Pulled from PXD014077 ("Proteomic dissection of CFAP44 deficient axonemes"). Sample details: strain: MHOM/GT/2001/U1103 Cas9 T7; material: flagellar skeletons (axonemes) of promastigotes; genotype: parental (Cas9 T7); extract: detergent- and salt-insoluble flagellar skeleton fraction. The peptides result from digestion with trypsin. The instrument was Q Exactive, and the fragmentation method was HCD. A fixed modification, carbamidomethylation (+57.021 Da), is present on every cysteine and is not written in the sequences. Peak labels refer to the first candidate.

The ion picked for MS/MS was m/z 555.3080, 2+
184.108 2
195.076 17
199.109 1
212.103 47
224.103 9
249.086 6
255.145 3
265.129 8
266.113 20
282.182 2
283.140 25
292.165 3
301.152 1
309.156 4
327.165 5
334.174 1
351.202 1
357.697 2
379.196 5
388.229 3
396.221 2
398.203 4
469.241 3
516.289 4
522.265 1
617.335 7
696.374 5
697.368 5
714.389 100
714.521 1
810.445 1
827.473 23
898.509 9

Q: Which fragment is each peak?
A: y4+ (388.229), y5+ (516.289), y6+ (617.335), y7+ (714.389), y7++ (357.697), y8+ (827.473), y9+ (898.509), b2+ (212.103), b3+ (283.140), b4+ (396.221), y7-H2O+ (696.374), y7-NH3+ (697.368), y8-NH3+ (810.445), b2-NH3+ (195.076), b3-H2O+ (265.129), b3-NH3+ (266.113), b4-NH3+ (379.196), a2+ (184.108), a3+ (255.145), internal-PT (199.109), internal-PAL (282.182), internal-TQA (301.152), internal-PTQ-H2O (309.156), internal-PTQ (327.165), internal-PTQA (398.203), internal-PTQAA (469.241)

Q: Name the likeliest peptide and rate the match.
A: NPALPTQAAAR - 99%

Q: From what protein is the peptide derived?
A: NAD-specific glutamate dehydrogenase (LMXM_15_1010, E9AQA0), residues 191 to 201.